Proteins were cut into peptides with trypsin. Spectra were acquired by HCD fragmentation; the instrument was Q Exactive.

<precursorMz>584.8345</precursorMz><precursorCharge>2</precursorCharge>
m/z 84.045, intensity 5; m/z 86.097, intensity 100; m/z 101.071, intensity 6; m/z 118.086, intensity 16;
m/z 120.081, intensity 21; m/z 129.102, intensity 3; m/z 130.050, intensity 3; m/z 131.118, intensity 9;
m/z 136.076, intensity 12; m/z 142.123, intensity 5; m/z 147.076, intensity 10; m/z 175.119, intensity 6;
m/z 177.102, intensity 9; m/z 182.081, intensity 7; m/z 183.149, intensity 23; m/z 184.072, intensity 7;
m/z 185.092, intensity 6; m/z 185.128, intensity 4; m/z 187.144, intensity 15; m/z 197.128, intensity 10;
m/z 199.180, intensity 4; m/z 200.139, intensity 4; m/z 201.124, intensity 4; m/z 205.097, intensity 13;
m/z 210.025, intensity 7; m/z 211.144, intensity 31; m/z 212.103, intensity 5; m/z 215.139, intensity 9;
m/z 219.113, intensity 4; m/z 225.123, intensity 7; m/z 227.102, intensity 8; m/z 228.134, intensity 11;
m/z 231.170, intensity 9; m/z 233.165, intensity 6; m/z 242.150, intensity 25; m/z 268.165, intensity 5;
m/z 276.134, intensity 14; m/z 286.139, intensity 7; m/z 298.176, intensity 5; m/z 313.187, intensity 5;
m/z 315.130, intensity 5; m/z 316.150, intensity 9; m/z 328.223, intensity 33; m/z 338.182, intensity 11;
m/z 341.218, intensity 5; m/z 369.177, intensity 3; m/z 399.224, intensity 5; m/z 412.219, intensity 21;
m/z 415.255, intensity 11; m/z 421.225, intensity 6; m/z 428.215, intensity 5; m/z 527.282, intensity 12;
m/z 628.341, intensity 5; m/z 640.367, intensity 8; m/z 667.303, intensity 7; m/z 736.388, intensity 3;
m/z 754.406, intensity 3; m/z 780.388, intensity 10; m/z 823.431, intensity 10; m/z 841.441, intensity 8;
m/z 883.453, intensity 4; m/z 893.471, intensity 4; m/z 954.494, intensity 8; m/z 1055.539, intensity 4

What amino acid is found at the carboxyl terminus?
That is valine (V).

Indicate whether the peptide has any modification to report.
Modifications to report: none.

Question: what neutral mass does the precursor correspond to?
A neutral mass of 1167.654 Da follows from (m/z − 1.00728) × 2.

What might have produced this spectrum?
LQADVLNSPLV
Probability: 99%
Also possible: none close

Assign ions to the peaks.
- 84.045: immonium Q-17
- 86.097: immonium L/I
- 101.071: immonium Q
- 118.086: y1
- 225.123: b2-17
- 231.170: y2
- 242.150: b2
- 286.139: int(ADV)
- 298.176: int(SPL)
- 313.187: b3
- 315.130: int(QAD)
- 328.223: y3
- 399.224: int(ADVL)
- 412.219: int(LNSP)
- 415.255: y4
- 428.215: b4
- 527.282: b5
- 640.367: b6
- 754.406: b7
- 823.431: b8-18
- 841.441: b8